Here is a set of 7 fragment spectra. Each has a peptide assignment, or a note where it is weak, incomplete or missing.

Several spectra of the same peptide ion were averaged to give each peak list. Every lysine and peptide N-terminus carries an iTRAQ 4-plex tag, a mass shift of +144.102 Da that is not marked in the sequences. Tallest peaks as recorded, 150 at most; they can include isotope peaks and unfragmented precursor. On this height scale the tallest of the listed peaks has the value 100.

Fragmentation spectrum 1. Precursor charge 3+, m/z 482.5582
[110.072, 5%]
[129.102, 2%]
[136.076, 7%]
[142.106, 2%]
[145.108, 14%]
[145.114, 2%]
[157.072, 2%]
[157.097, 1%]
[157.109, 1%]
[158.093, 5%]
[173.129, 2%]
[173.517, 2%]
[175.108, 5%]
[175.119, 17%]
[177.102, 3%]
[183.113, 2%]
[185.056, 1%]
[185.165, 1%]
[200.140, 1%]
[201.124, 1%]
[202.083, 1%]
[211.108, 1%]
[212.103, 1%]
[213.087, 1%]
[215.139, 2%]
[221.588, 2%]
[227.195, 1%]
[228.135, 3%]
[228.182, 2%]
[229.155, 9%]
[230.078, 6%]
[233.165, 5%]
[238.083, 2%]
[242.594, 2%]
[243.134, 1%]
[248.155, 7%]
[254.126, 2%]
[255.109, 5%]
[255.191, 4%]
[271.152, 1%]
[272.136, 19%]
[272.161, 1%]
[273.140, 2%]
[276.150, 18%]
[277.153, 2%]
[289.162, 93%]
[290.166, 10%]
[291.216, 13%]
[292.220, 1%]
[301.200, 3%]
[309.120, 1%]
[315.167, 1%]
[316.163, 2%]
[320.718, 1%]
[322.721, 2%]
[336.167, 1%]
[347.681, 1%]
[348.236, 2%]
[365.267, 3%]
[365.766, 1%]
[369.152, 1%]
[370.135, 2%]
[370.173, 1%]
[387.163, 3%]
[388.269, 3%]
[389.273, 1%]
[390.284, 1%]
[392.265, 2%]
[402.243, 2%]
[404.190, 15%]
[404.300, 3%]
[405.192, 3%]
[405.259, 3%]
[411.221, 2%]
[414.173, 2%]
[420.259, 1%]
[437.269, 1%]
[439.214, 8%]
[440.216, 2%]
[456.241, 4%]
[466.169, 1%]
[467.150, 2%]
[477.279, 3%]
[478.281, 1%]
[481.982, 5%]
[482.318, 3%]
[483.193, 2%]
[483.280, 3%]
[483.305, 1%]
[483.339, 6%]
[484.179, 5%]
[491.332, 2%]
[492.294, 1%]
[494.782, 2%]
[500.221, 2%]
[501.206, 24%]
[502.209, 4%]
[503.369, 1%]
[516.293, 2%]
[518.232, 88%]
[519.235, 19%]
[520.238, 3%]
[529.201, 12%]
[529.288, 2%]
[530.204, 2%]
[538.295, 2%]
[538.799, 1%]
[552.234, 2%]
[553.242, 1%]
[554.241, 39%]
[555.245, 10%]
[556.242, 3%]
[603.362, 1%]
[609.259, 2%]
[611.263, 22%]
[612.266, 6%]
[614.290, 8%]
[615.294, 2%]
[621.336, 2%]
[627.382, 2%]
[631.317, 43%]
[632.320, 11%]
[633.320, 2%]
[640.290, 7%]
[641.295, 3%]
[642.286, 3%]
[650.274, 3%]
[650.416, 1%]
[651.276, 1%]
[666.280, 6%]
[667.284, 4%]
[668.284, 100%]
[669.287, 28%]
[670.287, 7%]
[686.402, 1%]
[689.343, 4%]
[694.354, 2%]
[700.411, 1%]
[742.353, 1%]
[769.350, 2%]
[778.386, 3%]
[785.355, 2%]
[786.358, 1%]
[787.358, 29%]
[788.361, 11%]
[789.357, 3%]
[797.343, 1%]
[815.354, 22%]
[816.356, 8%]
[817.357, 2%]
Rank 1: MYDGGFLNDNR
Probability: 99%
Molecular formula: C59[13C]3H92N17[15N]O20S
Matched intensity: 77%
Backbone bonds with an ion: 10 of 10
Order not fixed by the main ion series: none
What each peak is: 136.076 (immonium Y), 145.108 (intact tag), 157.109 (y1-18), 158.093 (y1-17), 175.119 (y1), 200.140 (int LN-28), 202.083 (int ND-28), 228.135 (int LN), 230.078 (int ND), 248.155 (a1), 271.152 (y2-18), 272.136 (y2-17), 273.140 (y2-17 isotope), 276.150 (b1), 277.153 (b1 isotope), 289.162 (y2), 290.166 (y2 isotope), 316.163 (y5(2+)), 387.163 (y3-17), 404.190 (y3), 405.192 (y3 isotope), 411.221 (a2), 439.214 (b2), 440.216 (b2 isotope), 500.221 (y4-18), 501.206 (y4-17), 502.209 (y4-17 isotope), 518.232 (y4), 519.235 (y4 isotope), 520.238 (y4 2nd isotope), 554.241 (b3), 555.245 (b3 isotope), 556.242 (b3 2nd isotope), 611.263 (b4), 612.266 (b4 isotope), 614.290 (y5-17), 615.294 (y5-17 isotope), 631.317 (y5), 632.320 (y5 isotope), 633.320 (y5 2nd isotope), 640.290 (a5), 641.295 (a5 isotope), 650.274 (b5-18), 651.276 (b5-18 isotope), 668.284 (b5), 669.287 (b5 isotope), 670.287 (b5 2nd isotope), 778.386 (y6), 787.358 (a6), 788.361 (a6 isotope), 789.357 (a6 2nd isotope), 797.343 (b6-18), 815.354 (b6), 816.356 (b6 isotope), 817.357 (b6 2nd isotope)

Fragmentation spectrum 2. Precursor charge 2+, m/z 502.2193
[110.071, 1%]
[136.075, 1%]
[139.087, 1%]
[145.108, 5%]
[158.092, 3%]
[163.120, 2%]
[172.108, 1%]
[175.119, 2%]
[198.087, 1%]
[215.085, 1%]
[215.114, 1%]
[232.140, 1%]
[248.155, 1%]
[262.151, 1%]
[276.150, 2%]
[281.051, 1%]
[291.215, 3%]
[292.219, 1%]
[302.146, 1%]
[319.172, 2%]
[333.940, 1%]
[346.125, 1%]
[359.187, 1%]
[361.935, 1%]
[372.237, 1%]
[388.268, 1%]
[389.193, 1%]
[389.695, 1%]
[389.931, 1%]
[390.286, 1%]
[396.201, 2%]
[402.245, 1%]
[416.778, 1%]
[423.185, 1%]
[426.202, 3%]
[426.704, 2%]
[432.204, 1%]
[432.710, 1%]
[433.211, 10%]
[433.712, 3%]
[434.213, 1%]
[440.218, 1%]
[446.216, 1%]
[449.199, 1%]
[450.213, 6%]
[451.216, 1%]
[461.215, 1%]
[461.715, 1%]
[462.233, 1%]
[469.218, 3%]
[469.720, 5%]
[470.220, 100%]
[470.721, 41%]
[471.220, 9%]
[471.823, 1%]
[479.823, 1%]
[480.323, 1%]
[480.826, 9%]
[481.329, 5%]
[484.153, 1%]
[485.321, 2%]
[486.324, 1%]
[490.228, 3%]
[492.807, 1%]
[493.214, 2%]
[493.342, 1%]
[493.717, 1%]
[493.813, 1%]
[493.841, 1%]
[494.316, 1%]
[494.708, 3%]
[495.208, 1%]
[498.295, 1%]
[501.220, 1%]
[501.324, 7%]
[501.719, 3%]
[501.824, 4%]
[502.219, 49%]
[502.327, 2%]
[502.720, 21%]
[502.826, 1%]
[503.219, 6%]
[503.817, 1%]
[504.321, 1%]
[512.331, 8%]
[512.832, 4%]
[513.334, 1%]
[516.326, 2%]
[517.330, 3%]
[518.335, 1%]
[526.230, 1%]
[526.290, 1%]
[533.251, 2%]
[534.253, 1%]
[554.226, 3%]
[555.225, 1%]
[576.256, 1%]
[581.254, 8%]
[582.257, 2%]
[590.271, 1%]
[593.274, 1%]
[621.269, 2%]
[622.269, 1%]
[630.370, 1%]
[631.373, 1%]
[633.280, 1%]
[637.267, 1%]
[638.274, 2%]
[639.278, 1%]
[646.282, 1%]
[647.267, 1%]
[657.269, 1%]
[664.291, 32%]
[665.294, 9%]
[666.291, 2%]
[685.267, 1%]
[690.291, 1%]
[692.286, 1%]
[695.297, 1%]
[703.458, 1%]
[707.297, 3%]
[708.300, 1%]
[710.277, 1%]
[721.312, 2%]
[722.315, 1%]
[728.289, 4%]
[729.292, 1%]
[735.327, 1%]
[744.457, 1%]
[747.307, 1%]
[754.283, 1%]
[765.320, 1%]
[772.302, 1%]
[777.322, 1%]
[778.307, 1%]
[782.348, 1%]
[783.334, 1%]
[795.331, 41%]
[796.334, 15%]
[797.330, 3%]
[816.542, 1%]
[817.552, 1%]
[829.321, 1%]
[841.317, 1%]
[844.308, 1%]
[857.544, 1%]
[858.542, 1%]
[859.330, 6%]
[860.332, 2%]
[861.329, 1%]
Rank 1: MM(ox)MMSGR
Probability: 85%
Other possibilities: other (15%)
Molecular formula: C35[13C]3H70N11[15N]O11S4
Matched intensity: 60%
Backbone bonds with an ion: 6 of 6
Order not fixed by the main ion series: none
What each peak is: 145.108 (intact tag), 158.092 (y1-17), 175.119 (y1), 215.114 (y2-17), 232.140 (y2), 248.155 (a1), 276.150 (b1), 302.146 (y3-17), 319.172 (y3), 359.187 (b2-64), 423.185 (b2), 432.204 (y4-18), 450.213 (y4), 451.216 (y4 isotope), 470.220 (prec-64(2+)), 470.721 (prec-64(2+) isotope), 471.220 (prec-64(2+) 2nd isotope), 490.228 (b3-64), 493.214 (prec-18(2+)), 493.717 (prec-18(2+) isotope), 502.219 (prec(2+)), 502.720 (prec(2+) isotope), 503.219 (prec(2+) 2nd isotope), 526.230 (a3), 554.226 (b3), 555.225 (b3 isotope), 581.254 (y5), 582.257 (y5 isotope), 621.269 (b4-64), 622.269 (b4-64 isotope), 657.269 (a4), 664.291 (y6-64), 665.294 (y6-64 isotope), 666.291 (y6-64 2nd isotope), 685.267 (b4), 708.300 (b5-64), 710.277 (y6-18), 728.289 (y6), 729.292 (y6 isotope), 754.283 (b5-18), 765.320 (b6-64), 772.302 (b5), 829.321 (b6)

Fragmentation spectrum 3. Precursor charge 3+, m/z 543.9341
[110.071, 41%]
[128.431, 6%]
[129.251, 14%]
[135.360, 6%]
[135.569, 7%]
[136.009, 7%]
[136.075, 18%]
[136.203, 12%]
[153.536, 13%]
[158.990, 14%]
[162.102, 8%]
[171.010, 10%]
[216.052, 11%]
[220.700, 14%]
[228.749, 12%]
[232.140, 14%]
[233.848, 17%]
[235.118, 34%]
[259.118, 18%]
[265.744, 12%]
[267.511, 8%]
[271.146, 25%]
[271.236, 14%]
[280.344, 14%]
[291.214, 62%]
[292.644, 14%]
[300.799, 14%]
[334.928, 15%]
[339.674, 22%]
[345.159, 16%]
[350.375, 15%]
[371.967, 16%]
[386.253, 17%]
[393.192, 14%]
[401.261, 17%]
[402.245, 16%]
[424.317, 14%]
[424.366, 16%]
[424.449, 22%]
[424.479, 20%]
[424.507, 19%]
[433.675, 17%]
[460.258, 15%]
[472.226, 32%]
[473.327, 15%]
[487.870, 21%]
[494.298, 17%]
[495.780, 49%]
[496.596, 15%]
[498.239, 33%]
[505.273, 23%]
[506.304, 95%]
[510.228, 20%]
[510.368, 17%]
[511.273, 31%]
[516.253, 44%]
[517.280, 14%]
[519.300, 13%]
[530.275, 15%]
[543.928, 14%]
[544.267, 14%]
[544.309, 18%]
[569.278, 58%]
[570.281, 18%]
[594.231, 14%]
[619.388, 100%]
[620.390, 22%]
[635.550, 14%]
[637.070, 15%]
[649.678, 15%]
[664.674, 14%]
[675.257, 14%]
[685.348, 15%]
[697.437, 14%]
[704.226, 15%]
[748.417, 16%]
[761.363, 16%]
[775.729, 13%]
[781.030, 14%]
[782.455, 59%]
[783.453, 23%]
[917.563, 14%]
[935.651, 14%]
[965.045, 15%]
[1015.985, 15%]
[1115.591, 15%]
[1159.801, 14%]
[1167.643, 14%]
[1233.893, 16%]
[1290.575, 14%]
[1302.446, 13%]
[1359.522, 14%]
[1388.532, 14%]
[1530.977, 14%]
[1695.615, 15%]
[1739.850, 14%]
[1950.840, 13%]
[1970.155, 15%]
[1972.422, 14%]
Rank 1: SNTS(ph)PHYLSQK
Probability: 75%
Other possibilities: SNT(ph)SPHYLSQK (25%)
What each peak is for the leading candidate: 110.071 (immonium H), 136.075 (immonium Y), 232.140 (b1), 291.214 (y1), 401.261 (y2-18), 402.245 (y2-17), 460.258 (y6(2+)), 506.304 (y3), 511.273 (prec-98(3+)), 516.253 (b4-98), 543.928 (prec(3+)), 544.267 (prec(3+) isotope), 619.388 (y4), 620.390 (y4 isotope), 782.455 (y5), 783.453 (y5 isotope)

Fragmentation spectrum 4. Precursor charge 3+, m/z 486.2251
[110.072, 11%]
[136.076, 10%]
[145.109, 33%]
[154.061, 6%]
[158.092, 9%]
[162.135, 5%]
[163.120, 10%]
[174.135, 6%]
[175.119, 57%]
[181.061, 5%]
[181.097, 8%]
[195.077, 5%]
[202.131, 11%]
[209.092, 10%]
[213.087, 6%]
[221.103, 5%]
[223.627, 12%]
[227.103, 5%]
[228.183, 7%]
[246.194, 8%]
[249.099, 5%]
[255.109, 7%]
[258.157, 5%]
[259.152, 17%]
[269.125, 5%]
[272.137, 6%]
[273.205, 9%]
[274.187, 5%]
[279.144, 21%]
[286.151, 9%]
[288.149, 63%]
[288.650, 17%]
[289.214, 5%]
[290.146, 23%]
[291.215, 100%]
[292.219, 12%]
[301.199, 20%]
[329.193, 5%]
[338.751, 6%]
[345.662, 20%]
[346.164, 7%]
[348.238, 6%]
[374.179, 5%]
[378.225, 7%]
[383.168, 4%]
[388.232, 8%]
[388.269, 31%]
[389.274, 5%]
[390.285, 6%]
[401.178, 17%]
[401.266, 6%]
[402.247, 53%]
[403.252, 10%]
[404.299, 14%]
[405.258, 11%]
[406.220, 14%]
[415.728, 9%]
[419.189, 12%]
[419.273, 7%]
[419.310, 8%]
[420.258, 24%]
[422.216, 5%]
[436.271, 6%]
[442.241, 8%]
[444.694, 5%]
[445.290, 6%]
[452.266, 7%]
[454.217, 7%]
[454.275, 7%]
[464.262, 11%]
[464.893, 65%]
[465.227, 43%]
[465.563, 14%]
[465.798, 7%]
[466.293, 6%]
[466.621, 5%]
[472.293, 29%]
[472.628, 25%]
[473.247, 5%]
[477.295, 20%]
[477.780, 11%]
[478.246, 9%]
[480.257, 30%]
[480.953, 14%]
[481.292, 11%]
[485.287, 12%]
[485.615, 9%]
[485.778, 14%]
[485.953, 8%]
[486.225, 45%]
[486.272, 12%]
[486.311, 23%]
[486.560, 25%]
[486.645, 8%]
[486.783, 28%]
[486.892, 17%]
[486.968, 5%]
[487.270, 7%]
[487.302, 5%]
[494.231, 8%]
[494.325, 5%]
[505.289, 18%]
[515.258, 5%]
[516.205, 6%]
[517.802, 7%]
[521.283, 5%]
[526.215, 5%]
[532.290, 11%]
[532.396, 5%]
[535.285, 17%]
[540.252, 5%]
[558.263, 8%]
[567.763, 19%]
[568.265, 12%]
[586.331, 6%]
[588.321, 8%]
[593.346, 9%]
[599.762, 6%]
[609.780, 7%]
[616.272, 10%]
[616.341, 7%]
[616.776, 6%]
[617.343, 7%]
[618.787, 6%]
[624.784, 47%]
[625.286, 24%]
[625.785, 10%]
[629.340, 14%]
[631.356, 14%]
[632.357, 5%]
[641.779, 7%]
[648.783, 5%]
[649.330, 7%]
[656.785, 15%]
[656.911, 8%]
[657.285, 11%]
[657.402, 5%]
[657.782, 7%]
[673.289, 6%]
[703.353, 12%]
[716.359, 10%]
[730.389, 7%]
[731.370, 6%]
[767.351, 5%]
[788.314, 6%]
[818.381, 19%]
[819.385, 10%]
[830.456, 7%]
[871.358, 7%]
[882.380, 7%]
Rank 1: NFVM(ox)DDERDR
Probability: 99%
Molecular formula: C56[13C]3H93N18[15N]O22S
Matched intensity: 37%
Backbone bonds with an ion: 8 of 9
Order not fixed by the main ion series: M4-D5
What each peak is: 145.109 (intact tag), 158.092 (y1-17), 175.119 (y1), 223.627 (y3(2+)), 259.152 (b1), 272.137 (y2-18), 279.144 (y4-18(2+)), 288.149 (y4(2+)), 288.650 (y4(2+) isotope), 290.146 (y2), 345.662 (y5(2+)), 346.164 (y5(2+) isotope), 378.225 (a2), 383.168 (int DER-18), 401.178 (int DER), 406.220 (b2), 464.893 (prec-64(3+)), 465.227 (prec-64(3+) isotope), 465.563 (prec-64(3+) 2nd isotope), 477.295 (a3), 486.225 (prec(3+)), 486.560 (prec(3+) isotope), 486.892 (prec(3+) 2nd isotope), 505.289 (b3), 516.205 (int DDER), 558.263 (y4-17), 567.763 (y9-64(2+)), 568.265 (y9-64(2+) isotope), 588.321 (b4-64), 599.762 (y9(2+)), 641.779 (b9(2+)), 673.289 (y5-17), 703.353 (b5-64), 767.351 (b5), 788.314 (y6-17), 818.381 (b6-64), 819.385 (b6-64 isotope), 882.380 (b6)

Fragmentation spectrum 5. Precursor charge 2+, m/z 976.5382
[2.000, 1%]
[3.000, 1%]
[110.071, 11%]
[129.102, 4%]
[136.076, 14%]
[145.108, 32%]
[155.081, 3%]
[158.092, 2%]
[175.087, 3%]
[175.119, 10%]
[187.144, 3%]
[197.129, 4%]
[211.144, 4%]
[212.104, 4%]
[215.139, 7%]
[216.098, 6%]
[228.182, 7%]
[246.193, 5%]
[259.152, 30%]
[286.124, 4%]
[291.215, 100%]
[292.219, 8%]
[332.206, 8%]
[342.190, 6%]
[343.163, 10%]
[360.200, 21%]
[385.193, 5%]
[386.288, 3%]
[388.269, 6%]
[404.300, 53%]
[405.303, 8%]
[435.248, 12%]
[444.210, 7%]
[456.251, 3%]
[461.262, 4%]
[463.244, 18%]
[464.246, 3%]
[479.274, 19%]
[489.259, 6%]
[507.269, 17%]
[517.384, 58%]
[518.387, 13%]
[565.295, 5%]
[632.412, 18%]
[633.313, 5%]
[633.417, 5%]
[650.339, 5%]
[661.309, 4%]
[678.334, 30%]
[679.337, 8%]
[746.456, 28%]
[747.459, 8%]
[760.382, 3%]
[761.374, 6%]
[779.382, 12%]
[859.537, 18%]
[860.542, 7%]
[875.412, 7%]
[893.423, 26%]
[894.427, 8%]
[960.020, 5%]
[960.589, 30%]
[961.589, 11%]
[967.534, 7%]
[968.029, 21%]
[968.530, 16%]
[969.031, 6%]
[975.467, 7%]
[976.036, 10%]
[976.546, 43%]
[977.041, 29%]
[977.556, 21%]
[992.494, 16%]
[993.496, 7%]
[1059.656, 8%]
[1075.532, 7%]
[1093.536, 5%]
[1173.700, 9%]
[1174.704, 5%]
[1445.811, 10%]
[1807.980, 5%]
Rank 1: NTFGNTNVTLNDLLK
Probability: 99%
Molecular formula: C80[13C]6H142N22[15N]2O27
Matched intensity: 84%
Backbone bonds with an ion: 13 of 14
Order not fixed by the main ion series: G4-N5
What each peak is: 145.108 (intact tag), 187.144 (int TL-28), 197.129 (int TL-18), 215.139 (int TL), 216.098 (int NT), 259.152 (b1), 291.215 (y1), 292.219 (y1 isotope), 332.206 (a2), 342.190 (b2-18), 343.163 (int LND), 360.200 (b2), 386.288 (y2-18), 404.300 (y2), 405.303 (y2 isotope), 444.210 (int TLND), 456.251 (int LNDL), 479.274 (a3), 489.259 (b3-18), 507.269 (b3), 517.384 (y3), 518.387 (y3 isotope), 632.412 (y4), 633.417 (y4 isotope), 650.339 (a5), 661.309 (b5-17), 678.334 (b5), 679.337 (b5 isotope), 746.456 (y5), 747.459 (y5 isotope), 761.374 (b6-18), 779.382 (b6), 859.537 (y6), 860.542 (y6 isotope), 875.412 (b7-18), 893.423 (b7), 894.427 (b7 isotope), 960.589 (y7), 961.589 (y7 isotope), 967.534 (prec-18(2+)), 968.029 (prec-17(2+)), 968.530 (prec-17(2+) isotope), 969.031 (prec-17(2+) 2nd isotope), 976.546 (prec(2+)), 977.041 (prec(2+) isotope), 977.556 (prec(2+) 2nd isotope), 992.494 (b8), 993.496 (b8 isotope), 1059.656 (y8), 1075.532 (b9-18), 1093.536 (b9), 1173.700 (y9), 1174.704 (y9 isotope), 1445.811 (y12)

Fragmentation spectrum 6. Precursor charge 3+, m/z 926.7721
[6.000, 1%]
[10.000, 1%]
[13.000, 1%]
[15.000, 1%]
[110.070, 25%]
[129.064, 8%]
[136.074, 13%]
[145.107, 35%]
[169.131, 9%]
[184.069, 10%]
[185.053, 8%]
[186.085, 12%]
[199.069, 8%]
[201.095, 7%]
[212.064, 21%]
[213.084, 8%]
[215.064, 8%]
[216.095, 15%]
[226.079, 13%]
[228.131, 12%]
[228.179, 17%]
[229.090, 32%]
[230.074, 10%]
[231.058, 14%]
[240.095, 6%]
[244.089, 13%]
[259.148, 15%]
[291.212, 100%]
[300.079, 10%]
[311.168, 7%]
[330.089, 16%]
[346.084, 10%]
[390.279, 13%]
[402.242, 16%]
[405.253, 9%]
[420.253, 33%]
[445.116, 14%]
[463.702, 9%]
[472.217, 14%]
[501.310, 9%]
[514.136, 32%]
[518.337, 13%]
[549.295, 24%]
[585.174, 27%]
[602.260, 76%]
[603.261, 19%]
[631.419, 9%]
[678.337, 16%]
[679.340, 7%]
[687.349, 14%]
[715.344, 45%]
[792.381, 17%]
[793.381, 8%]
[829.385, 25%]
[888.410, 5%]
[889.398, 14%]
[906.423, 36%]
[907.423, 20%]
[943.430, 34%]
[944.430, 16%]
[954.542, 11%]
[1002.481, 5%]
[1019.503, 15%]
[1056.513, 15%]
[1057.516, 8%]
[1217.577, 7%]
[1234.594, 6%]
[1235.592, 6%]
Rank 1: NDNNINNLSSGQENTINNEEEK
Probability: 99%
Molecular formula: C105[13C]6H180N34[15N]2O47
Matched intensity: 68%
Backbone bonds with an ion: 14 of 21
Order not fixed by the main ion series: D2-N4, S9-E13, N14-T15
What each peak is: 145.107 (intact tag), 186.085 (int GQ), 201.095 (int NN-28), 216.095 (int NT), 226.079 (int EN-18), 228.131 (int NI), 229.090 (int NN), 230.074 (int DN), 244.089 (int EN), 259.148 (b1), 291.212 (y1), 402.242 (y2-18), 420.253 (y2), 549.295 (y3), 602.260 (b4), 603.261 (b4 isotope), 678.337 (y4), 679.340 (y4 isotope), 687.349 (a5), 715.344 (b5), 792.381 (y5), 793.381 (y5 isotope), 829.385 (b6), 888.410 (y6-18), 889.398 (y6-17), 906.423 (y6), 907.423 (y6 isotope), 943.430 (b7), 944.430 (b7 isotope), 1002.481 (y7-17), 1019.503 (y7), 1056.513 (b8), 1057.516 (b8 isotope), 1217.577 (y9-17), 1234.594 (y9), 1235.592 (y9 isotope)

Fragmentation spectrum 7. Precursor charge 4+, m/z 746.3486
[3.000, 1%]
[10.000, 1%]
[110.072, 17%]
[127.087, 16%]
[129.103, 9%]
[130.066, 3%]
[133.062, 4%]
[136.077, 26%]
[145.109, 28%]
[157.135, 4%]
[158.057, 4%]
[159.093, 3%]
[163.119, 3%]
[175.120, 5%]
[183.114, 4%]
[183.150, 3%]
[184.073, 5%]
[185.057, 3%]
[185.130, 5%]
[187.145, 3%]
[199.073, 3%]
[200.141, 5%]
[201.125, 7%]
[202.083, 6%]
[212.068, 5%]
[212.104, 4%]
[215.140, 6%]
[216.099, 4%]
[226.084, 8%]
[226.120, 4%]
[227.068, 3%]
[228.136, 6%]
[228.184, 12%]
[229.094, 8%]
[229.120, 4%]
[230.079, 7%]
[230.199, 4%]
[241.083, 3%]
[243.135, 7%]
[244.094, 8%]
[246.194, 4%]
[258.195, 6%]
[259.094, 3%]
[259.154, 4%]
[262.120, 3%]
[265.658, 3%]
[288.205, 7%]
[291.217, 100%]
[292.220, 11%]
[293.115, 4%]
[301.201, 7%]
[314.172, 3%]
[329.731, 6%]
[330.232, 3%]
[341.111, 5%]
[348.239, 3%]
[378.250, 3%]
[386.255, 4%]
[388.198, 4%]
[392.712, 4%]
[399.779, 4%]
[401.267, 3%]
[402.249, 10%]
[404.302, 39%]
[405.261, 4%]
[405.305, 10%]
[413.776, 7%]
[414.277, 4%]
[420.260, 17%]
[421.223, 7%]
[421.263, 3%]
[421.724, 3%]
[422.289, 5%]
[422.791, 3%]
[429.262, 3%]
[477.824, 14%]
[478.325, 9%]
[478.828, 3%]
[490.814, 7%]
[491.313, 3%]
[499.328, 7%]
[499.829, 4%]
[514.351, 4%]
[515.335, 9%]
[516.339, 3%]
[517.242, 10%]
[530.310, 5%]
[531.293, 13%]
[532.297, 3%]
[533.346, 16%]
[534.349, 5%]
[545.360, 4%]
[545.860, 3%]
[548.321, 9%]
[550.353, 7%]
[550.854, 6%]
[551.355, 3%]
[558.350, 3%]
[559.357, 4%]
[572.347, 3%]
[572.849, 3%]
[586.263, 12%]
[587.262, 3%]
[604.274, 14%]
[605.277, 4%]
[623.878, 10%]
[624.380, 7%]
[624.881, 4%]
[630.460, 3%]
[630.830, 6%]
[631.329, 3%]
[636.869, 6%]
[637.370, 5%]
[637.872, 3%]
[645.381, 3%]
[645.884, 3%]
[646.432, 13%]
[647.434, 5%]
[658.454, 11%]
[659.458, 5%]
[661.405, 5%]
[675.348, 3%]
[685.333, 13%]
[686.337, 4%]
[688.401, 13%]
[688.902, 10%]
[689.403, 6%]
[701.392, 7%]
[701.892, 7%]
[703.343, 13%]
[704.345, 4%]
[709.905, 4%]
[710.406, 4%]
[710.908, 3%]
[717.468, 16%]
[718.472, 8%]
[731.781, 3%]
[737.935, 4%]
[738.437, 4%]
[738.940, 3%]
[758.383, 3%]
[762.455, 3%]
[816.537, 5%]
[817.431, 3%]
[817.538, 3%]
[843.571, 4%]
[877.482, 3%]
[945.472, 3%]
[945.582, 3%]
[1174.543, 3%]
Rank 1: NEESVLENDINENNSMEDTLQEK
Probability: 99%
Molecular formula: C115[13C]6H196N32[15N]2O51S
Matched intensity: 30%
Backbone bonds with an ion: 13 of 22
Order not fixed by the main ion series: L6-E7, N8-D9, I10-E17
What each peak is: 145.109 (intact tag), 259.154 (b1), 265.658 (y3-18(2+)), 291.217 (y1), 292.220 (y1 isotope), 388.198 (b2), 402.249 (y2-18), 420.260 (y2), 421.263 (y2 isotope), 517.242 (b3), 530.310 (y3-18), 531.293 (y3-17), 532.297 (y3-17 isotope), 548.321 (y3), 586.263 (b4-18), 587.262 (b4-18 isotope), 604.274 (b4), 605.277 (b4 isotope), 661.405 (y4), 675.348 (a5), 685.333 (b5-18), 686.337 (b5-18 isotope), 703.343 (b5), 704.345 (b5 isotope), 762.455 (y5), 877.482 (y6), 945.472 (b7), 1174.543 (b9)

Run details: Taxon: Plasmodium falciparum. The fragmentation method was HCD.